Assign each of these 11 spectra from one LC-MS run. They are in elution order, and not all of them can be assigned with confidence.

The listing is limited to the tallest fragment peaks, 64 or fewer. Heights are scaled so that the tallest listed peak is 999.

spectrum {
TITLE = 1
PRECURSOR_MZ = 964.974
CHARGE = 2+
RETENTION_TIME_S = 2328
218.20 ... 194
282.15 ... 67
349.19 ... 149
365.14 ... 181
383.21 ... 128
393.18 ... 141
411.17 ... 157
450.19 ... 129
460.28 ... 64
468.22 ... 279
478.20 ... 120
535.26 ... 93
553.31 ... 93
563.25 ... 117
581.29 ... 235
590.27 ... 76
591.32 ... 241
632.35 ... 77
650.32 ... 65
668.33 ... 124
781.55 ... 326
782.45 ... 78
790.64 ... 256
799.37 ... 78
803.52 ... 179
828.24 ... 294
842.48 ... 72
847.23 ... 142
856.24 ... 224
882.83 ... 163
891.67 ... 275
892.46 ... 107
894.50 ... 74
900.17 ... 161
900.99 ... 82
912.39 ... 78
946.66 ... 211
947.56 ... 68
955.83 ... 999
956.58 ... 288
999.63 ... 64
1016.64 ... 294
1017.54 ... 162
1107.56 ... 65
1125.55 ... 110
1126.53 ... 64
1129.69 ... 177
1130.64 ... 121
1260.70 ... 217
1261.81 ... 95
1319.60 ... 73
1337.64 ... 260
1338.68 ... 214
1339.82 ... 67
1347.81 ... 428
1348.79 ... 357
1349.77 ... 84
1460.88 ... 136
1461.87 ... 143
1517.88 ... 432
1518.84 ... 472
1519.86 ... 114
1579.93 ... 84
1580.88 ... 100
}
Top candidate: EGSHGLSMLGRPDIEMAK at M+1, confident, 99%
Matched intensity: 78% | Cleavages seen: 13 of 17 | Precursor neutral mass: 1927.933 Da (M+1 peak)
Marked peaks: y2 at 218.20, y3 at 349.19, a4 at 383.21, b4-H2O at 393.18, b4 at 411.17, b5-H2O at 450.19, y4-H2O at 460.28, b5 at 468.22, y4 at 478.20, a6 at 553.31, b6-H2O or b11^2 at 563.25, b6 at 581.29, y5 at 591.32, b7-H2O at 650.32, b7 at 668.33, b15-H2O^2 or b8-H2O at 781.55, b15^2 at 790.64, b8 at 799.37, y7 at 803.52, y15^2 at 828.24, b9-H2O at 894.50, y17^2 at 900.17, b9 at 912.39, parent-H2O^2 at 955.83, y9-NH3 at 999.63, y9 at 1016.64, y9 iso1 at 1017.54, b11-H2O at 1107.56, b11 at 1125.55, b11 iso1 at 1126.53, y10 at 1129.69, y10 iso1 at 1130.64, y11 at 1260.70, y11 iso1 at 1261.81, b13-H2O at 1319.60, b13 at 1337.64, b13 iso1 at 1338.68, y12 at 1347.81, y12 iso1 at 1348.79, y13 at 1460.88, y13 iso1 at 1461.87, y14 at 1517.88, y14 iso1 at 1518.84, b15 at 1579.93, b15 iso1 at 1580.88

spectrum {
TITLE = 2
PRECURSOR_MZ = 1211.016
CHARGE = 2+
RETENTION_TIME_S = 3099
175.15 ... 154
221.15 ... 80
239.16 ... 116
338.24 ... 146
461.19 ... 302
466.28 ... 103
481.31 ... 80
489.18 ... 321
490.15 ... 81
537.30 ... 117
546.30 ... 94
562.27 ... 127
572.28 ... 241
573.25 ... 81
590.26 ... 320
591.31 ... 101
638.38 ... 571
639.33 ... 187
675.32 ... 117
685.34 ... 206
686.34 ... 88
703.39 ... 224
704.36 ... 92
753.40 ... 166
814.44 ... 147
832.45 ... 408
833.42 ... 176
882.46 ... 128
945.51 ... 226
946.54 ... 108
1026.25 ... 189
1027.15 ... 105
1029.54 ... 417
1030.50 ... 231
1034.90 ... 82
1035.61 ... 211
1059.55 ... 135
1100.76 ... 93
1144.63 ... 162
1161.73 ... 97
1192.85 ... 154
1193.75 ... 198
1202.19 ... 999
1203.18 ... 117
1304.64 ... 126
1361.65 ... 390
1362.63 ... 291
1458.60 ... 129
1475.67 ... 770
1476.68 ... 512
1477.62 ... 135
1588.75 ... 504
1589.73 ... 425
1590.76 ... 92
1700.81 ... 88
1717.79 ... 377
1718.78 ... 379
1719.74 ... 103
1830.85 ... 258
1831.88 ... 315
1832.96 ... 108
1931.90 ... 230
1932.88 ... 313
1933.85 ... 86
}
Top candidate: YGMHTLEINGC[Carbamidomethyl]DFEDTAQYR at M+1, fairly confident, 85%; YGMHTLEIN[Deamidated]GC[Carbamidomethyl]DFEDTAQYR, doubtful, 15%
Deamidation and a 13C precursor both add about 1 Da.
Matched intensity: 80% | Cleavages seen: 17 of 19 | Precursor neutral mass: 2420.017 Da (M+1 peak)
Marked peaks, taking the likeliest candidate: y1 at 175.15, b2 at 221.15, y2 at 338.24, a4 at 461.19, y3 at 466.28, b4 at 489.18, b4 iso1 at 490.15, y4 at 537.30, a5 at 562.27, b5-H2O at 572.28, b5-H2O iso1 at 573.25, b5 at 590.26, b5 iso1 at 591.31, y5 at 638.38, y5 iso1 at 639.33, a6 at 675.32, b6-H2O at 685.34, b6-H2O iso1 at 686.34, b6 at 703.39, b6 iso1 at 704.36, y6 at 753.40, b7-H2O at 814.44, b7 at 832.45, b7 iso1 at 833.42, y7 at 882.46, b8 at 945.51, b8 iso1 at 946.54, y17-H2O^2 at 1026.25, y8 at 1029.54, y8 iso1 at 1030.50, b9 at 1059.55, y18^2 at 1100.76, y9 at 1144.63, y10 at 1304.64, y11 at 1361.65, y11 iso1 at 1362.63, y12-NH3 at 1458.60, y12 at 1475.67, y12 iso1 at 1476.68, y13 at 1588.75, y13 iso1 at 1589.73, y14-NH3 at 1700.81, y14 at 1717.79, y14 iso1 at 1718.78, y15 at 1830.85, y15 iso1 at 1831.88, y16 at 1931.90, y16 iso1 at 1932.88

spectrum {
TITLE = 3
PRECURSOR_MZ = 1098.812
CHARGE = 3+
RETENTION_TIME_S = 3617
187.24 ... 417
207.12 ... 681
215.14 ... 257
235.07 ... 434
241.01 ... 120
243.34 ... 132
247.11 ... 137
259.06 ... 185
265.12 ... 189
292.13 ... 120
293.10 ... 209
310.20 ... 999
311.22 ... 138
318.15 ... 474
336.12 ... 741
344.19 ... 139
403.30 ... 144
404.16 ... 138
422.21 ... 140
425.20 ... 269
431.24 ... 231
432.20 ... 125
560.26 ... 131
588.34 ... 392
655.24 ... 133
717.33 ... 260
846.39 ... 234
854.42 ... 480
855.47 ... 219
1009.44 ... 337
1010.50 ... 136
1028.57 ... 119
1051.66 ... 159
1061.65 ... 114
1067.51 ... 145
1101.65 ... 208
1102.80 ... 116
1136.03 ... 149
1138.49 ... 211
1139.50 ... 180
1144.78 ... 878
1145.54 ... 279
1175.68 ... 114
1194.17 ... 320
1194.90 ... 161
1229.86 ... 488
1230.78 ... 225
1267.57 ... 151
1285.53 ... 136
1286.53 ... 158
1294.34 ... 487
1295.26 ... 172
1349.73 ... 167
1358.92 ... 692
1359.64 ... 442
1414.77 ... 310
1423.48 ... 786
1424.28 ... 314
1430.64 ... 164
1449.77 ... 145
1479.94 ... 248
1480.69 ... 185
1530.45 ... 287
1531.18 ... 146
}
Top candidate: AYTLEEEAVSVQREEEYEEYEEYDYK at M+1, leaning, 70%; AYTLEEEAVSVQ[Deamidated]REEEYEEYEEYDYK, doubtful, 30%
Deamidation and a 13C precursor both add about 1 Da.
Precursor neutral mass: 3293.414 Da (M+1 peak)
Marked peaks, taking the likeliest candidate: a2 at 207.12, b2 at 235.07, y2-H2O at 292.13, y2-NH3 at 293.10, y2 at 310.20, b3-H2O at 318.15, b3 at 336.12, y3 at 425.20, b4-H2O at 431.24, b5-H2O at 560.26, y4 at 588.34, y5 at 717.33, y6 at 846.39, y7 at 1009.44, y7 iso1 at 1010.50, y15^2 at 1051.66, y8 at 1138.49, y8 iso1 at 1139.50, y17^2 at 1144.78, y18^2 at 1194.17, y19^2 at 1229.86, y9 at 1267.57, y20^2 at 1294.34, y21-H2O^2 at 1349.73, y21^2 at 1358.92, y22^2 at 1423.48, y10 at 1430.64, y23^2 at 1479.94, y24^2 at 1530.45

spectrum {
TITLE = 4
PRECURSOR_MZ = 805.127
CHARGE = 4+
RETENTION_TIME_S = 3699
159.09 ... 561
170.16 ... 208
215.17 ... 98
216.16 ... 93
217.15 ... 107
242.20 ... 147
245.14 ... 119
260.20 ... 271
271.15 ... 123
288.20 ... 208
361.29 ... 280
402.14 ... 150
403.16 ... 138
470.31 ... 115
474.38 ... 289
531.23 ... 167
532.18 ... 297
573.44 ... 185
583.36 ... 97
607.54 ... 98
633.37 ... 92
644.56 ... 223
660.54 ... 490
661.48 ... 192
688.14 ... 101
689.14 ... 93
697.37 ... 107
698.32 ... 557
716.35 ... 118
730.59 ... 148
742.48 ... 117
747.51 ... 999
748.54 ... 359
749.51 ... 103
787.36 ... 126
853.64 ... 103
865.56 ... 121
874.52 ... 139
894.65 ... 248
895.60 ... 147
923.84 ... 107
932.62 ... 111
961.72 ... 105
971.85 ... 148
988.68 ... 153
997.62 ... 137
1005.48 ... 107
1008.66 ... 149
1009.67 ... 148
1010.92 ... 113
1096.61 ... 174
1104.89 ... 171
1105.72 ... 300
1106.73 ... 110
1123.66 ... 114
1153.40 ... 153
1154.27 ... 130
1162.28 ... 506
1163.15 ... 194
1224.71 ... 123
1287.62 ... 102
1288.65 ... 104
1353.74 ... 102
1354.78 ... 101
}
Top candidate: WTTDGSEIKTDEHYTVETDNFSSVLTIK at M+1, doubtful, 35%
Precursor neutral mass: 3216.479 Da (M+1 peak)
Marked peaks: imm W at 159.09, y2-H2O at 242.20, y2 at 260.20, b2 at 288.20, y3 at 361.29, y4 at 474.38, y5 at 573.44, y6 at 660.54, y6 iso1 at 661.48, y7 at 747.51, y7 iso1 at 748.54, y8 at 894.65, y8 iso1 at 895.60, b16^2 at 932.62, y9 at 1008.66, b19^2 at 1104.89, y10 at 1123.66, b20^2 at 1162.28, y11 at 1224.71, y12 at 1353.74, y12 iso1 at 1354.78

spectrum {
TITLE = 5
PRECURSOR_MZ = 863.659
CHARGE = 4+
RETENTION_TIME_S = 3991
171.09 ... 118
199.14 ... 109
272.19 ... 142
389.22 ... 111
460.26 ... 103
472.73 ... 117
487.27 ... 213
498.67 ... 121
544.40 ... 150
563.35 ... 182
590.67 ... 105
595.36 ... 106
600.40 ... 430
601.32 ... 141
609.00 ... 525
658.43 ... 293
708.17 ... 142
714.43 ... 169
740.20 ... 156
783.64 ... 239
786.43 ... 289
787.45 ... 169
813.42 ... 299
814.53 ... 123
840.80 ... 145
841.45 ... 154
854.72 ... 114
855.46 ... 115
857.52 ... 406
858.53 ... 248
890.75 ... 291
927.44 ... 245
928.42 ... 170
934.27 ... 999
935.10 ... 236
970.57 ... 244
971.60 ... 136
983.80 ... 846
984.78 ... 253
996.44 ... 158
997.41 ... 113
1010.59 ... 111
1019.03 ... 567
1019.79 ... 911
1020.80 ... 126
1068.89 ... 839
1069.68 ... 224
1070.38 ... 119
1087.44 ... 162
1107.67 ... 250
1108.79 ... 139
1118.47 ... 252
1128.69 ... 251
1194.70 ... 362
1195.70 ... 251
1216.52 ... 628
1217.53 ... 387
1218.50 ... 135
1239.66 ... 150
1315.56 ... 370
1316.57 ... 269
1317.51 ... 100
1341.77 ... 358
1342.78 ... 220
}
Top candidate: none found
Precursor neutral mass: 3450.607 Da

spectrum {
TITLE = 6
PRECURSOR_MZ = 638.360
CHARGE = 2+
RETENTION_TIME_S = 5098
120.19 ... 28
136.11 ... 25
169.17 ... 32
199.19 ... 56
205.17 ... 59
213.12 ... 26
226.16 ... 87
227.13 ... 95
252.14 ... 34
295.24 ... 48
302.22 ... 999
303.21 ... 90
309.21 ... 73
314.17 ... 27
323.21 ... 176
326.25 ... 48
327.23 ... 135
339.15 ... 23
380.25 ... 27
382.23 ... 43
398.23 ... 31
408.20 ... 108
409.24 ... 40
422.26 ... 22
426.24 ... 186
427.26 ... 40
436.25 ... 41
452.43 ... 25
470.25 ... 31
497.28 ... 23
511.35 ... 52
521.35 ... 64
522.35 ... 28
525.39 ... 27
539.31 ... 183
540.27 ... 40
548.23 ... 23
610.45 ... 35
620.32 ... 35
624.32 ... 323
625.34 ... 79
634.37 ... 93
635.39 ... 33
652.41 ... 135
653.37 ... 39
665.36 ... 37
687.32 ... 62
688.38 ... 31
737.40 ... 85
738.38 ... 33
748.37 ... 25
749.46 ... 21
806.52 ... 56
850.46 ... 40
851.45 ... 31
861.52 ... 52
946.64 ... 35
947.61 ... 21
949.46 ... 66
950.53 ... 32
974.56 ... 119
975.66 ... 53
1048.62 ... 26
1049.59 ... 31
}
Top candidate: PQTVILPGPAPW, confident, 99%
Matched intensity: 67% | Cleavages seen: 9 of 11 | Precursor neutral mass: 1274.705 Da
Marked peaks: y1 at 205.17, b2 at 226.16, y2 at 302.22, b3-H2O at 309.21, b3 at 327.23, a4 at 398.23, b4-H2O at 408.20, b4 at 426.24, b4 iso1 at 427.26, y4 at 470.25, a5 at 511.35, b5-H2O at 521.35, b5 at 539.31, b5 iso1 at 540.27, y6 at 624.32, y6 iso1 at 625.34, b6-H2O at 634.37, b6 at 652.41, b6 iso1 at 653.37, y7 at 737.40, y7 iso1 at 738.38, b7 at 749.46, b8 at 806.52, y8 at 850.46, b10 at 974.56, b10 iso1 at 975.66

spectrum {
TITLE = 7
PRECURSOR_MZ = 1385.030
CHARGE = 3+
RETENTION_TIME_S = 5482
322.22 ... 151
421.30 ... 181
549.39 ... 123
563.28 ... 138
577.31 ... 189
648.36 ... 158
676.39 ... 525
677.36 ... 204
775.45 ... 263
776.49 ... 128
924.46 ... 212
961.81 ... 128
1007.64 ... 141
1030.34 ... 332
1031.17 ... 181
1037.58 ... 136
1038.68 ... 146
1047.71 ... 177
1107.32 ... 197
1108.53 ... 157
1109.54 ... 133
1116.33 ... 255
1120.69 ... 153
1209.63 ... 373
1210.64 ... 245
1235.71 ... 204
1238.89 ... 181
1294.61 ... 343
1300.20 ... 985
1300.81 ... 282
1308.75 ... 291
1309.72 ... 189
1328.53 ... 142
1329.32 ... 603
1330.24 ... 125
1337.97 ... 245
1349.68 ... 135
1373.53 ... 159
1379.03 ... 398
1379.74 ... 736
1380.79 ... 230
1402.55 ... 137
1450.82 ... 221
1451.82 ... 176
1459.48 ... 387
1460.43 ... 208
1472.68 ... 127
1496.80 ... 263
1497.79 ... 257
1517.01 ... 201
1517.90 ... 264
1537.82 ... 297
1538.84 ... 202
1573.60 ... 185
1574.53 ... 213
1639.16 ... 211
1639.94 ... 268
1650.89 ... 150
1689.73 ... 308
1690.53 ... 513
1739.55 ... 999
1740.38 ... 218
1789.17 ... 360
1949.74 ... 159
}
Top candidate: AALPSHVVTMLDNFPTN[Deamidated]LHPMSQLSAAVTALNSESNFAR, leaning, 65%; AALPSHVVTMLDNFPTNLHPMSQ[Deamidated]LSAAVTALNSESNFAR, doubtful, 20%
Localization is not certain.
Precursor neutral mass: 4152.068 Da
Marked peaks, taking the likeliest candidate: a6 at 549.39, b6 at 577.31, b7 at 676.39, b7 iso1 at 677.36, b8 at 775.45, b8 iso1 at 776.49, y8 at 924.46, b10 at 1007.64, b19^2 at 1030.34, y9 at 1037.58, y20-H2O^2 at 1038.68, y20^2 at 1047.71, y21-H2O^2 at 1107.32, y21^2 at 1116.33, b11 at 1120.69, y11 at 1209.63, y11 iso1 at 1210.64, b12 at 1235.71, y34^3 at 1238.89, y12 or b24^2 at 1308.75, y25^2 at 1329.32, y37^3 at 1337.97, b13 at 1349.68, parent-H2O^3 at 1379.03, y13 at 1379.74, y13 iso1 at 1380.79, y26^2 at 1402.55, y14 at 1450.82, y14 iso1 at 1451.82, y27^2 at 1459.48, b28^2 at 1472.68, b14 at 1496.80, b14 iso1 at 1497.79, y15 at 1537.82, y15 iso1 at 1538.84, y30^2 at 1639.16, y16 at 1650.89, y31^2 at 1689.73, y32^2 at 1739.55, y33^2 at 1789.17, y36^2 at 1949.74

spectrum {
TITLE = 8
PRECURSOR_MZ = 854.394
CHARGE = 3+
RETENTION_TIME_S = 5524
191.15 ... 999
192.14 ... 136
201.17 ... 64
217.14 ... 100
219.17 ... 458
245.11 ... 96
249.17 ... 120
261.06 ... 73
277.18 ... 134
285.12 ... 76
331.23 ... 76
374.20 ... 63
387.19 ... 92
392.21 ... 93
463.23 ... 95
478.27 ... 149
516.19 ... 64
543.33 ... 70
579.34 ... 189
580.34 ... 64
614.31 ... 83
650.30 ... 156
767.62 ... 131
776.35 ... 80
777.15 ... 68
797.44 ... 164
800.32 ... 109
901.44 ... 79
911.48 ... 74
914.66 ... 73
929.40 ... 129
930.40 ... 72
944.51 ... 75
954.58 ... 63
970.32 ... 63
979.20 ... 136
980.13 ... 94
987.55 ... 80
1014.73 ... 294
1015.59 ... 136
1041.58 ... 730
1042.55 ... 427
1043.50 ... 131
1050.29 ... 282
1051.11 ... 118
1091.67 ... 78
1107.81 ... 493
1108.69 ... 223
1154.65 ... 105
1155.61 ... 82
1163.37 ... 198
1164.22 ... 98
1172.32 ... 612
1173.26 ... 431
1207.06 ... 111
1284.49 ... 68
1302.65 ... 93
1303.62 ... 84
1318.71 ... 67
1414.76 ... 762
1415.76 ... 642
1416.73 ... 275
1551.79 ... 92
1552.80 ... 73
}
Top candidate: AFEDAAEEFHPYIPFFATFD[Dehydrated]SK, leaning, 70%; AFEDAAEEFHPYIPFFATFDS[Dehydrated]K, doubtful, 20%
Localization is not certain.
Precursor neutral mass: 2560.160 Da
Marked peaks, taking the likeliest candidate: a2 at 191.15, b2-H2O at 201.17, y2-NH3 at 217.14, b2 at 219.17, y3 at 331.23, b4 at 463.23, y4 at 478.27, b5-H2O at 516.19, y5 at 579.34, y5 iso1 at 580.34, y6 at 650.30, y13-H2O^2 at 767.62, y13^2 at 776.35, y7 at 797.44, b14-H2O^2 at 800.32, y15^2 at 914.66, y8 at 944.51, y16^2 at 979.20, y17^2 at 1014.73, y9 at 1041.58, y18^2 at 1050.29, y19^2 at 1107.81, y10 at 1154.65, y10 iso1 at 1155.61, y20^2 at 1172.32, y12 at 1414.76, y12 iso1 at 1415.76, y13 at 1551.79, y13 iso1 at 1552.80

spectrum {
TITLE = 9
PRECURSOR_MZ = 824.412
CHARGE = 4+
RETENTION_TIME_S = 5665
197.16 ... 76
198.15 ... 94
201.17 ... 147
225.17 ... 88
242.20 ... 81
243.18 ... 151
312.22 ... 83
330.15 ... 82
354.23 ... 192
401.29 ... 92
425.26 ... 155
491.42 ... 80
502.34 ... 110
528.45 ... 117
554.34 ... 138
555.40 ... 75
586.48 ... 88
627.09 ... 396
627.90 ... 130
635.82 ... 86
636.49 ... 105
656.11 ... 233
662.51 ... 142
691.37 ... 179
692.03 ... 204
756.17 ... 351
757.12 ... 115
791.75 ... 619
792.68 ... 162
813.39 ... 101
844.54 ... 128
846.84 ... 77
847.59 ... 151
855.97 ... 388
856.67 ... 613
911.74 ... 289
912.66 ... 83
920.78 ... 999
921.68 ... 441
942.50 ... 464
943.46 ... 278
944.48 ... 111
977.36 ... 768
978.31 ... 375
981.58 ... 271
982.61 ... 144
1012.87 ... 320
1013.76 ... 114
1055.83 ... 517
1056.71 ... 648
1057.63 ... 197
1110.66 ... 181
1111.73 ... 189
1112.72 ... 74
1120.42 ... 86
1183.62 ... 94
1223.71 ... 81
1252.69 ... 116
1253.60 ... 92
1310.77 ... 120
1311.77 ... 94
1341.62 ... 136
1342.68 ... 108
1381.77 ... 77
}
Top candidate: QVEQ[Deamidated]EKSELQAALEEAEASLEHEEGKILR, tentative, 40%; Q[Deamidated]VEQEKSELQAALEEAEASLEHEEGKILR, doubtful, 20%; QVEQEKSELQAALEEAEASLEHEEGKILR at M+1, doubtful, 15%; QVEQEKSELQ[Deamidated]AALEEAEASLEHEEGKILR, doubtful, 10%
Precursor neutral mass: 3293.619 Da
Marked peaks, taking the likeliest candidate: y3^2 at 201.17, y3 at 401.29, y8^2 at 491.42, y5 at 586.48, b11^2 at 636.49, y11^2 at 656.11, y12^2 at 691.37, y13^2 at 756.17, y14^2 at 791.75, b7-NH3 at 813.39, y7 at 844.54, y15-H2O^2 at 846.84, y15^2 at 855.97, y16^2 at 920.78, b8-NH3 at 942.50, b8-NH3 iso1 at 943.46, y17^2 at 977.36, y8 at 981.58, y8 iso1 at 982.61, y18^2 at 1012.87, y9 at 1110.66, b10-NH3 at 1183.62, y10 at 1223.71, y11 at 1310.77, y11 iso1 at 1311.77, y12 at 1381.77

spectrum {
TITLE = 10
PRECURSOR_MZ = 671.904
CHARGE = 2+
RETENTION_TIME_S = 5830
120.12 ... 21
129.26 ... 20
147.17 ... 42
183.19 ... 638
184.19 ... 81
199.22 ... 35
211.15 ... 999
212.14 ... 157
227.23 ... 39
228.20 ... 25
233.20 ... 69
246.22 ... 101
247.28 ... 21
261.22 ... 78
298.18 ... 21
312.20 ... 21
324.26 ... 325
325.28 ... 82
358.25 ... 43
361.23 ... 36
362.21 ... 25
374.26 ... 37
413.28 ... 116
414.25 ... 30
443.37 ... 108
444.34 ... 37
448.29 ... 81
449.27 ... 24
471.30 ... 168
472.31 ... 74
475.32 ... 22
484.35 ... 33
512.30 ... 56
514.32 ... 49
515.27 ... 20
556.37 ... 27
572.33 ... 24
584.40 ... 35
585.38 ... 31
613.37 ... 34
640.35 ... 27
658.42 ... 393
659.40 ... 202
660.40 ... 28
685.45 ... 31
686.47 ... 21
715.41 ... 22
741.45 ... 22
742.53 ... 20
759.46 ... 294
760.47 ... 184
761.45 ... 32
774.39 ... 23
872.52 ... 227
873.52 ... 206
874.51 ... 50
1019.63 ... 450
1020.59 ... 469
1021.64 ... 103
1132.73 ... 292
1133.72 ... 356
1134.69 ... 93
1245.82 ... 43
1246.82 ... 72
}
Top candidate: PLIFITPLSDVK, confident, 99%
Matched intensity: 63% | Cleavages seen: 10 of 11 | Precursor neutral mass: 1341.793 Da
Marked peaks: imm F at 120.12, y1-H2O at 129.26, y1 at 147.17, a2 at 183.19, b2 at 211.15, y2 at 246.22, b3 at 324.26, y3 at 361.23, a4 at 443.37, y4 at 448.29, y4 iso1 at 449.27, b4 at 471.30, a5 at 556.37, b5 at 584.40, y6-H2O at 640.35, y6 at 658.42, y6 iso1 at 659.40, b6 at 685.45, y7-H2O at 741.45, y7 at 759.46, y7 iso1 at 760.47, y8 at 872.52, y9 at 1019.63, y10 at 1132.73, y11 at 1245.82

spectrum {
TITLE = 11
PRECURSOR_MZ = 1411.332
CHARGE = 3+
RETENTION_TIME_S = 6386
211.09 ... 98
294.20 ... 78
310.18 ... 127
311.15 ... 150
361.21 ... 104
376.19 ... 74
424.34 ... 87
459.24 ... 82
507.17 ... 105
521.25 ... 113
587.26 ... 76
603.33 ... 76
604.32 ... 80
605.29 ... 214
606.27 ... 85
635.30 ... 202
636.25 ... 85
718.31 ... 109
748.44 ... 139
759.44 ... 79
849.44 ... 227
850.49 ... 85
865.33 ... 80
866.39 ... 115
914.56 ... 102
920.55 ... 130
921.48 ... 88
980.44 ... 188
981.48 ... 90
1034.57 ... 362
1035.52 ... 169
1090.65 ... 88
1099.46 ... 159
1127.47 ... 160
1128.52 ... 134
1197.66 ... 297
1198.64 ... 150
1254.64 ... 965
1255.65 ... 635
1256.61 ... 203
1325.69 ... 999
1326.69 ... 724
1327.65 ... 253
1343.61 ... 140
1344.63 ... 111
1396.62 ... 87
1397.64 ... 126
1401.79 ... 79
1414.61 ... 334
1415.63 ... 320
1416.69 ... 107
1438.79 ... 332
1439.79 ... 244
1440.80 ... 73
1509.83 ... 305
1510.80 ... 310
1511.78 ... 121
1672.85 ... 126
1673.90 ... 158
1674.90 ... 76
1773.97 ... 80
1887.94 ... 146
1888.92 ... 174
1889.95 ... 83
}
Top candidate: NPVYEDFDFSEAPM[Oxidation]FTQPLVNTYAIAGYNATLNC[Carbamidomethyl]SVR at M+1, tentative, 50%; NPVYEDFDFSEAP[Oxidation]MFTQPLVNTYAIAGYNATLNC[Carbamidomethyl]SVR at M+1, doubtful, 20%; NPVYEDFDFSEAPM[Oxidation]FTQPLVN[Deamidated]TYAIAGYNATLNC[Carbamidomethyl]SVR, doubtful, 5%; NPVYEDFDFSEAPM[Oxidation]FTQPLVNTYAIAGYN[Deamidated]ATLNC[Carbamidomethyl]SVR, doubtful, 5%
Precursor neutral mass: 4230.974 Da (M+1 peak)
Marked peaks, taking the likeliest candidate: b3-NH3 at 294.20, b3 at 311.15, y3 at 361.21, y4 at 521.25, b5 at 603.33, y5 at 635.30, y5 iso1 at 636.25, b6 at 718.31, y6 at 748.44, y7 at 849.44, y7 iso1 at 850.49, b7 at 865.33, y8 at 920.55, y8 iso1 at 921.48, b8 at 980.44, b8 iso1 at 981.48, y9 at 1034.57, y9 iso1 at 1035.52, y20^2 or a9 at 1099.46, b9 at 1127.47, b9 iso1 at 1128.52, y10 at 1197.66, y10 iso1 at 1198.64, y11 at 1254.64, y11 iso1 at 1255.65, y12 at 1325.69, y12 iso1 at 1326.69, b11 at 1343.61, b11 iso1 at 1344.63, b12-H2O at 1396.62, b12 at 1414.61, b12 iso1 at 1415.63, y13 at 1438.79, y13 iso1 at 1439.79, y14 at 1509.83, y14 iso1 at 1510.80, y15 at 1672.85, y15 iso1 at 1673.90, y16 at 1773.97, y17 at 1887.94, y17 iso1 at 1888.92

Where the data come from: Organism of origin: Homo sapiens. Recorded for this sample: material: skeletal muscle biopsy; clinical group: healthy (no neuromuscular disorder); extract: whole tissue protein lysate, tryptic digest. Digestion protease: trypsin. Mass spectrometer Orbitrap Fusion Lumos, fragmentation HCD. Fragments were measured at unit resolution, so match them within 0.5 m/z.